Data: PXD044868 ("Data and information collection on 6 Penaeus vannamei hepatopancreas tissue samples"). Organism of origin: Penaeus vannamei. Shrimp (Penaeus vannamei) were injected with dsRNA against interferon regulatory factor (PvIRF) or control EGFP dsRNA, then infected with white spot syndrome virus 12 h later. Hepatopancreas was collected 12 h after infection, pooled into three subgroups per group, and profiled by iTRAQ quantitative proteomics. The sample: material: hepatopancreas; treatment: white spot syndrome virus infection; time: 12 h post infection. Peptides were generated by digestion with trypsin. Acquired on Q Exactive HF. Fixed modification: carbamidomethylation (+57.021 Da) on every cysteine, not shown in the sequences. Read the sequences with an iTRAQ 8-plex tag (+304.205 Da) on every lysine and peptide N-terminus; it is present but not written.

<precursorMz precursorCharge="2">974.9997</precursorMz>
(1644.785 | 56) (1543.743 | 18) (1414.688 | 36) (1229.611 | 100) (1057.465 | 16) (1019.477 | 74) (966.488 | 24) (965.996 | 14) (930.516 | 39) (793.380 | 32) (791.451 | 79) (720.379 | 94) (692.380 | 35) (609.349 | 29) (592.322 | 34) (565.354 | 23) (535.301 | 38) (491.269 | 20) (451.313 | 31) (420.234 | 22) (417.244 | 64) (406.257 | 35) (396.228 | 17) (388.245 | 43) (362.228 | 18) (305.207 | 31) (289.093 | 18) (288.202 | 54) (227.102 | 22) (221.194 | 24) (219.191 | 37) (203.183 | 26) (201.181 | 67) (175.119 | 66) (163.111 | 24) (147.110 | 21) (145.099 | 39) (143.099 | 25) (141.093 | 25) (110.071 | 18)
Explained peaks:
175.119: y1 +R
288.202: y2 +L
417.244: y3 +E
793.380: y6 +FND
1019.477: y8 +PE
1229.611: y10 +PL
1414.688: y12 +GQ
1543.743: y13 +E
406.257: b1 +T
535.301: b2 +E
592.322: b3 +G
720.379: b4 +Q
930.516: b6 +PL
965.996: prec-18^2+
966.488: prec-17^2+
227.102: internal PE
Assignment: TEGQPLPEFNDELR - very strong, 99%
Modifications: only the fixed ones | Chemical formula: C78[13C]7H133N22[15N]O29 | Precursor mass error: +0.2 ppm | Matched intensity: 50% | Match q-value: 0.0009 | From protein: Putative caprin-1-like isoform X2 (C7M84_000474, A0A423TWD5) | Taxon: Penaeus vannamei | Neutral mass: 1947.985 Da | Stretches of unproven order: P5-L6, P7-E8, F9-D11